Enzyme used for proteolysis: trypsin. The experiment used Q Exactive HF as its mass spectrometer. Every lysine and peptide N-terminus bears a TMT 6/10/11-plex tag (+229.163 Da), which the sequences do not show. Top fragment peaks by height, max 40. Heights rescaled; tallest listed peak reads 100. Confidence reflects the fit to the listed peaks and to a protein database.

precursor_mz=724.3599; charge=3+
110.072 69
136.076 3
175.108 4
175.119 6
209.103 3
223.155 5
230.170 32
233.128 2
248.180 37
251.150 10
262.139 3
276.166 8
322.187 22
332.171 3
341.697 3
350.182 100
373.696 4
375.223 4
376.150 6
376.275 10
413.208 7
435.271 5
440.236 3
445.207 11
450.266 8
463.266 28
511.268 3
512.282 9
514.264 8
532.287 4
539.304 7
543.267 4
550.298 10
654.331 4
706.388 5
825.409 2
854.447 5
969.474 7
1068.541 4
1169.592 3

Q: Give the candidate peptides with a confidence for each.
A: M[Oxidation]HPYDLTVDSLDVHAGR - 99%

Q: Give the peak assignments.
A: {"y1": 175.119, "y4": 440.236, "y5": 539.304, "y6": 654.331, "y8": 854.447, "y9": 969.474, "y10": 1068.541, "y11": 1169.592, "b2": 514.264, "b5++": 445.207, "b2-CH4SO": 450.266, "b5-CH4SO": 825.409, "b7-H2O++": 543.267, "internal-PYD": 376.150, "immonium H": 110.072, "immonium Y": 136.076, "tag ion": 230.170}

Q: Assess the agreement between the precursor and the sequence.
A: Calc. m/z 724.3633, error -4.7 ppm.

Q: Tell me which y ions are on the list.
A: y1, y4, y5, y6, y8, y9, y10 and y11.

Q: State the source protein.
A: AMP deaminase (AMPD1, A0A9L0TJD4), residues 350 to 366.